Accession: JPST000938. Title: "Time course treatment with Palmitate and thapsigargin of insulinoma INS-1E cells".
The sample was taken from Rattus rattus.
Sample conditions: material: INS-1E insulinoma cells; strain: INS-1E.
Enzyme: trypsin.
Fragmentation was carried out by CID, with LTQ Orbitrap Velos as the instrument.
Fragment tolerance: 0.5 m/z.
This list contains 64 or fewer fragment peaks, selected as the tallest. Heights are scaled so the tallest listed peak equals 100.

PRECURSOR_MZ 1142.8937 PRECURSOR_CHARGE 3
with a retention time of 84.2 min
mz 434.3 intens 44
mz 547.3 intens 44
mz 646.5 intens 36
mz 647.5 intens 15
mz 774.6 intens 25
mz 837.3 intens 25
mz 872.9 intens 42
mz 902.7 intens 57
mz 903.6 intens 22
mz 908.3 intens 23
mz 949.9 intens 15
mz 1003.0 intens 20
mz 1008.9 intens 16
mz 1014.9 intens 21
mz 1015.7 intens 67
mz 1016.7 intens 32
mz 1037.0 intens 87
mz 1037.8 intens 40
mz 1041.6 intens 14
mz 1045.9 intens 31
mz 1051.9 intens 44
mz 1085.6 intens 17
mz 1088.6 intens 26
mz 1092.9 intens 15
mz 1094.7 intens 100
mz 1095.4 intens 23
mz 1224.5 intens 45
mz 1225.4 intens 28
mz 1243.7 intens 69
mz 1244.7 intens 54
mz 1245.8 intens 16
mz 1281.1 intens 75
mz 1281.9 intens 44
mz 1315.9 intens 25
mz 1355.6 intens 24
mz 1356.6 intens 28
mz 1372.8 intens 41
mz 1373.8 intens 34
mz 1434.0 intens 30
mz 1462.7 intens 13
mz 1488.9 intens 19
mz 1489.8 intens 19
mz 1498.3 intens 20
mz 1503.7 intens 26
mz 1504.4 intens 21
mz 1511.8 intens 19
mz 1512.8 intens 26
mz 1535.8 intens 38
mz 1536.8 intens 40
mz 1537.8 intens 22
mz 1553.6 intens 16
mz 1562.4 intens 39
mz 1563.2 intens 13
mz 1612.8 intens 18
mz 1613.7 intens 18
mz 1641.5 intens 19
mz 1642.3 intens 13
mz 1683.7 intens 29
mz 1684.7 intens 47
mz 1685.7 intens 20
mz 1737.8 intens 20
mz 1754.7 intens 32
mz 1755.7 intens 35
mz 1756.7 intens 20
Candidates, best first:
1. [iTRAQ8plex]-EIVQQLIDEYHAATRPDYISW[Dioxidation]GTQEQ (80%)
2. another sequence or form (20%)
Measured neutral mass: 3425.659 Da
Assignments:
mz 434.3 intens 44 (b1)
mz 547.3 intens 44 (b2)
mz 646.5 intens 36 (b3)
mz 647.5 intens 15 (b3 M+1)
mz 774.6 intens 25 (b4)
mz 837.3 intens 25 (none)
mz 872.9 intens 42 (none)
mz 902.7 intens 57 (b5)
mz 903.6 intens 22 (b5 M+1)
mz 908.3 intens 23 (b13^2)
mz 949.9 intens 15 (none)
mz 1003.0 intens 20 (none)
mz 1008.9 intens 16 (b23^3)
mz 1014.9 intens 21 (none)
mz 1015.7 intens 67 (b6)
mz 1016.7 intens 32 (b6 M+1)
mz 1037.0 intens 87 (b15^2)
mz 1037.8 intens 40 (none)
mz 1041.6 intens 14 (none)
mz 1045.9 intens 31 (none)
mz 1051.9 intens 44 (none)
mz 1085.6 intens 17 (b16^2)
mz 1088.6 intens 26 (none)
mz 1092.9 intens 15 (y18^2)
mz 1094.7 intens 100 (none)
mz 1095.4 intens 23 (none)
mz 1224.5 intens 45 (b18^2)
mz 1225.4 intens 28 (none)
mz 1243.7 intens 69 (b8)
mz 1244.7 intens 54 (b8 M+1)
mz 1245.8 intens 16 (none)
mz 1281.1 intens 75 (b19^2)
mz 1281.9 intens 44 (none)
mz 1315.9 intens 25 (none)
mz 1355.6 intens 24 (y11)
mz 1356.6 intens 28 (none)
mz 1372.8 intens 41 (b9)
mz 1373.8 intens 34 (b9 M+1)
mz 1434.0 intens 30 (none)
mz 1462.7 intens 13 (none)
mz 1488.9 intens 19 (none)
mz 1489.8 intens 19 (none)
mz 1498.3 intens 20 (none)
mz 1503.7 intens 26 (none)
mz 1504.4 intens 21 (none)
mz 1511.8 intens 19 (y12)
mz 1512.8 intens 26 (none)
mz 1535.8 intens 38 (b10)
mz 1536.8 intens 40 (b10 M+1)
mz 1537.8 intens 22 (none)
mz 1553.6 intens 16 (none)
mz 1562.4 intens 39 (none)
mz 1563.2 intens 13 (none)
mz 1612.8 intens 18 (y13)
mz 1613.7 intens 18 (y13 M+1)
mz 1641.5 intens 19 (none)
mz 1642.3 intens 13 (none)
mz 1683.7 intens 29 (y14)
mz 1684.7 intens 47 (none)
mz 1685.7 intens 20 (none)
mz 1737.8 intens 20 (y15-NH3)
mz 1754.7 intens 32 (y15)
mz 1755.7 intens 35 (y15 M+1)
mz 1756.7 intens 20 (none)